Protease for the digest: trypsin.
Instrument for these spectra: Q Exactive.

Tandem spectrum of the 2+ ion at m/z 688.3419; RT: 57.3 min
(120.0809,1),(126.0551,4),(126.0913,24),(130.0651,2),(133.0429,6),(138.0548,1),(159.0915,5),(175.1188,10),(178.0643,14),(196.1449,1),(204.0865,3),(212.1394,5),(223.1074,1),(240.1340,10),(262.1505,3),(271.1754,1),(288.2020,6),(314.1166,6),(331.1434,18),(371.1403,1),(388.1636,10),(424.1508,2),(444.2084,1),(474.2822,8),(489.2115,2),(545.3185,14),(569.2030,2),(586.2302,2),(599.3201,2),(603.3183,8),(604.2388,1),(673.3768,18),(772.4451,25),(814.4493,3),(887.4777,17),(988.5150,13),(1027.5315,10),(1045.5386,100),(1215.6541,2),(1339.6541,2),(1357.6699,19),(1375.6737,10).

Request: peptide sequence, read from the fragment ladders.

Precursor m/z 688.3419, charge 2+, neutral mass 1374.669 Da.

Reading the y ions from the C-terminus, with water plus a proton (19.018) as the start:
y1 175.1188: +156.1010 = R
y2 288.2020: +113.0832 = L/I
y3 474.2822: +186.0802 = W
y4 545.3185: +71.0363 = A
y5 673.3768: +128.0583 = Q
y6 772.4451: +99.0683 = V
y7 887.4777: +115.0326 = D
y8 988.5150: +101.0373 = T
y9 1045.5386: +57.0236 = G
y? 1215.6541: +170.1155 = a gap that may be A + V, or G + L/I (this step gives no order)
The whole peptide (MH+) lies 160.02 above the last y ion, matching C(+57.02)

Reading the b ions from the N-terminus, with a proton (1.007) as the start:
b? 331.1434: +330.1361 = a gap of unknown composition
b? 388.1636: +57.0202 = G
b? 489.2115: +101.0479 = T
b? 604.2388: +115.0273 = D

Together the steps give C[Carbamidomethyl]<gap 170.1155>GTDVQAWLR, with each open stretch written as its mass. Read L as L or I.

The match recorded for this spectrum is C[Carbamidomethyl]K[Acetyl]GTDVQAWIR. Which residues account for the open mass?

K[Acetyl] weighs 170.106, for the gap of 170.1155.
Calculated mass 1374.671 Da; observed 1374.669 Da.

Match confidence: 90%
Marked peaks:
  175.1188 y1+ +R
  288.2020 y2+ +I
  474.2822 y3+ +W
  545.3185 y4+ +A
  673.3768 y5+ +Q
  772.4451 y6+ +V
  887.4777 y7+ +D
  988.5150 y8+ +T
  1045.5386 y9+ +G
  1215.6541 y10+ +K[Acetyl]
  331.1434 b2+ +C[Carbamidomethyl]K[Acetyl]
  388.1636 b3+ +G
  489.2115 b4+ +T
  604.2388 b5+ +D
  271.1754 y2-NH3+
  1027.5315 y9-H2O+
  599.3201 y10-H2O++
  314.1166 b2-NH3+
  371.1403 b3-NH3+
  586.2302 b5-H2O+
  133.0429 a1+
  1375.6737 parent+
  444.2084 int K[Acetyl]GTD
  126.0913 imm K(ac)-NH3
  159.0915 imm W